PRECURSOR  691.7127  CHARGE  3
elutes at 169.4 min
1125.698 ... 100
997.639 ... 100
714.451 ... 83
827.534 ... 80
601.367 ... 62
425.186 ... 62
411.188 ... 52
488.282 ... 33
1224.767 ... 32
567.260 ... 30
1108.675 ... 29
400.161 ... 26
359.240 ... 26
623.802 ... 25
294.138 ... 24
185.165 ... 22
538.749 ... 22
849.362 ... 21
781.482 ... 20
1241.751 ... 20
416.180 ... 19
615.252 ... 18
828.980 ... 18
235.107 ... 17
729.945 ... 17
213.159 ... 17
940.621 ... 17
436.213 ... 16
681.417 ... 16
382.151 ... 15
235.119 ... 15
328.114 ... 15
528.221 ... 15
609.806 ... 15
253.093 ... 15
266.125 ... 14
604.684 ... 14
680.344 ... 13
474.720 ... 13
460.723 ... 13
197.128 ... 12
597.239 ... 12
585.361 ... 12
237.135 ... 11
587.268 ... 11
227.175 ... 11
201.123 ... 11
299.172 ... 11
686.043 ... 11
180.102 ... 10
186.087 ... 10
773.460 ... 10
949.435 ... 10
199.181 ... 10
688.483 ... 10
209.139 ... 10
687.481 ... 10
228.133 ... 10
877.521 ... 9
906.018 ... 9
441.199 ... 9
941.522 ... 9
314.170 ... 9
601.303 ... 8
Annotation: 186.087 = QG internal, 199.181 = LL-CO internal, 209.139 = HV-CO internal, 227.175 = LL internal, 228.133 = VQ internal, 235.107 = a2, 235.119 = PH internal, 237.135 = HV internal, 253.093 = DH internal, 266.125 = HQ internal, 299.172 = QGL internal, 314.170 = LEA internal, 359.240 = y3, 382.151 = b3-H2O, 400.161 = b3, 416.180 = b7-H2O(2+), 425.186 = b7(2+), 474.720 = b8(2+), 488.282 = y4, 528.221 = b4, 538.749 = b9(2+), 567.260 = b10(2+), 597.239 = b5-H2O, 601.367 = y5, 615.252 = b5, 623.802 = b11(2+), 680.344 = b12(2+), 681.417 = y12(2+), 686.043 = precursor-NH3(3+), 714.451 = y6, 729.945 = y13(2+), 773.460 = y14(2+), 827.534 = y7, 828.980 = y15-NH3(2+), 849.362 = b7, 906.018 = y16(2+), 940.621 = y8, 997.639 = y9, 1108.675 = y10-NH3, 1125.698 = y10, 1224.767 = y11
Top hit: FDHQSPHVQGLLILEALR
Estimated probability: 99%
Mods: none | Chemical formula: C94H149N27O26 | Precursor error: -0.2 ppm | Share of listed intensity explained: 76% | Bond coverage: 14 of 17 | Source protein: A-factor biosynthesis hotdog domain-containing protein (CT1356, Q8KCQ7) | Stretches of unproven order: F1-D2, A16-R18

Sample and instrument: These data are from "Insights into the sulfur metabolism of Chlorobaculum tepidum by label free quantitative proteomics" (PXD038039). Sample origin: Chlorobaculum tepidum TLS. Digestion: trypsin. Fragmentation type: HCD.